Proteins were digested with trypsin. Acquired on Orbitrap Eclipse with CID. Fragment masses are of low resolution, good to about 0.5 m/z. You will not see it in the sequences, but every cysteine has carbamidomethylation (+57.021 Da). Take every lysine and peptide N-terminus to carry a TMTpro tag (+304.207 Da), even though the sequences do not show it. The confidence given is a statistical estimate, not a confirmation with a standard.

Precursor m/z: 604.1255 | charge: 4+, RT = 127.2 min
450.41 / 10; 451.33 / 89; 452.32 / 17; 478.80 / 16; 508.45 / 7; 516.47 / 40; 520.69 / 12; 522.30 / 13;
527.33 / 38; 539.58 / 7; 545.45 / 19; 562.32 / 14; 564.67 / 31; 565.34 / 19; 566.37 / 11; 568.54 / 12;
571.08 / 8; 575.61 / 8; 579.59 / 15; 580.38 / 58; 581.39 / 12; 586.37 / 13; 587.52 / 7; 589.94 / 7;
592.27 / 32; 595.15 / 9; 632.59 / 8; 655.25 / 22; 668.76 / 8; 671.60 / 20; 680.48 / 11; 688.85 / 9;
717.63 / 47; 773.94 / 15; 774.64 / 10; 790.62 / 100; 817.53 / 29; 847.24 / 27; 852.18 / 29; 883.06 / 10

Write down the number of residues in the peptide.
Length: 14 residues.

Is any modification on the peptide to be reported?
The answer is no.

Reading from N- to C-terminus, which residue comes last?
K, that is, lysine.

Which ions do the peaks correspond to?
451.33 = y1, 580.38 = y2, 688.85 = b7^2, 717.63 = b8^2, 773.94 = b9^2, 817.53 = b10^2, 562.32 = y2-18, 790.62 = b2-18, 852.18 = b11-18^2, 452.32 = y1 isotope, 581.39 = y2 isotope

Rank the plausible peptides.
AKVENLLGISSLEK (very high)

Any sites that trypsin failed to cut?
It contains 1, located after K2.

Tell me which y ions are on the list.
y1 and y2.

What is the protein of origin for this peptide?
Hexosaminidase D (HEXD, Q8WVB3), residues 336 to 349.